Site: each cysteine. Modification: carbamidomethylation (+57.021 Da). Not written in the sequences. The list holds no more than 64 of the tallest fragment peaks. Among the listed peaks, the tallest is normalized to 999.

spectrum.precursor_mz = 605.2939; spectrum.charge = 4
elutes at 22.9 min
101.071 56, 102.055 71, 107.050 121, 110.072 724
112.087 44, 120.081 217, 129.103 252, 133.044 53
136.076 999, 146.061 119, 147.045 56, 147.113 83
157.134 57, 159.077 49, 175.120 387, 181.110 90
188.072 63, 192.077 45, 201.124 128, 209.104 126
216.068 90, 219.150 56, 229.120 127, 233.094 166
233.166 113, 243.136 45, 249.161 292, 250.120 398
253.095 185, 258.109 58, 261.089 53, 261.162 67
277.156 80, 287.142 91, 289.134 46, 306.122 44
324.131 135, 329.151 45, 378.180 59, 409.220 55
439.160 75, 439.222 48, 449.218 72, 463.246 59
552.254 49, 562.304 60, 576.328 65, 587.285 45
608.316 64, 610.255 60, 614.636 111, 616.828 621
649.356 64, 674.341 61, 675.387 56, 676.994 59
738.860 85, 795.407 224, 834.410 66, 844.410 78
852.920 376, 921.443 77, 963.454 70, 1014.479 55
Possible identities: {"NYLDAHDLEDLREEELCKR": "very strong"}
Chemical formula: C101H160N30O37S | Calculated monoisotopic mass: 2417.1281 Da | Error: +7.6 ppm | Explained intensity: 71% | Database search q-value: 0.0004 | Source protein: Cofilin (CSKR_114404, A0A8T1LZI3) | Position in protein: 115-133 | Protein's organism: Clonorchis sinensis | Residues the ladder does not order: N1-L3, D4-A5, L11-R12, C17-K18
Peak annotations: 102.055 = E immonium; 110.072 = H immonium; 112.087 = R-NH3 immonium; 133.044 = C(cam) immonium; 136.076 = Y immonium; 175.120 = y1; 181.110 = internal-AH-CO; 201.124 = internal-LD-CO; 209.104 = internal-AH; 229.120 = internal-LD; 243.136 = internal-LE; 249.161 = internal-YL-CO; 250.120 = a2; 253.095 = internal-HD; 261.089 = b2-NH3; 277.156 = internal-YL; 289.134 = internal-CK; 324.131 = internal-DAH; 439.160 = internal-DAHD; 463.246 = y3; 576.328 = y4; 608.316 = y9-NH3++; 614.636 = y14+++; 616.828 = y9++; 674.341 = y10++; 738.860 = y11++; 795.407 = y12++; 834.410 = y6; 844.410 = y13-NH3++; 852.920 = y13++; 921.443 = y14++; 963.454 = y7; 1014.479 = y16++

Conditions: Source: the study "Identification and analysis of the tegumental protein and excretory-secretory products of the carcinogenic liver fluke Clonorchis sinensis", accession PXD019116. Organisms in this study: Rattus norvegicus and Clonorchis sinensis. The sample: time: adult stage. Digestion was done with trypsin. Data were collected on LTQ Orbitrap Elite.